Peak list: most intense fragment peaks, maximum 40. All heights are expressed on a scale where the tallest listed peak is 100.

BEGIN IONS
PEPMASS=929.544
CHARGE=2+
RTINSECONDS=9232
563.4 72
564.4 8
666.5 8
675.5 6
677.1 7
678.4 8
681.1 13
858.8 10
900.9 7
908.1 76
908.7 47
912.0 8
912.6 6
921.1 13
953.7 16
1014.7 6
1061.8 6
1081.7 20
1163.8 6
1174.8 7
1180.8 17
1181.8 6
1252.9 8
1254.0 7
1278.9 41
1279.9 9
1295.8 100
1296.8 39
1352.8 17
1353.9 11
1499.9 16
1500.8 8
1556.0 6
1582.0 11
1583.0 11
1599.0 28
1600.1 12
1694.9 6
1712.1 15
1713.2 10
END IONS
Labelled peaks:
563.4: y5
678.4: y6
1061.8: y9
1174.8: y10
681.1: y12^2
858.8: y15^2
953.7: b8
1081.7: b9
1180.8: b10
1295.8: b11
1352.8: b12
677.1: b12^2
1499.9: b13
1599.0: b14
1712.1: b15
666.5: b6-H2O
1163.8: b10-NH3
1278.9: b11-NH3
1582.0: b14-NH3
1694.9: b15-NH3
564.4: y5 isotope
1181.8: b10 isotope
1279.9: b11-NH3 isotope
1296.8: b11 isotope
1353.9: b12 isotope
1500.8: b13 isotope
1583.0: b14-NH3 isotope
1600.1: b14 isotope
1713.2: b15 isotope
Possible sequences: {"(carb)-VLLESVLRQVDGFVIK": "good, 85%"}
Mods: carbamylation on the N-terminus
Calculated mass: 1857.0724 Da
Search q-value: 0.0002
Measured neutral mass: 1857.073 Da
Stretches of unproven order: L2-E4, S5-V6

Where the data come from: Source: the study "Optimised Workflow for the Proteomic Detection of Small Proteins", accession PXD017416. The origin of the sample is Bacillus subtilis subsp. subtilis str. 168. The enzyme used for digestion was trypsin. Which fragmentation method? CID. The fragment scans are low resolution (about ±0.5 m/z).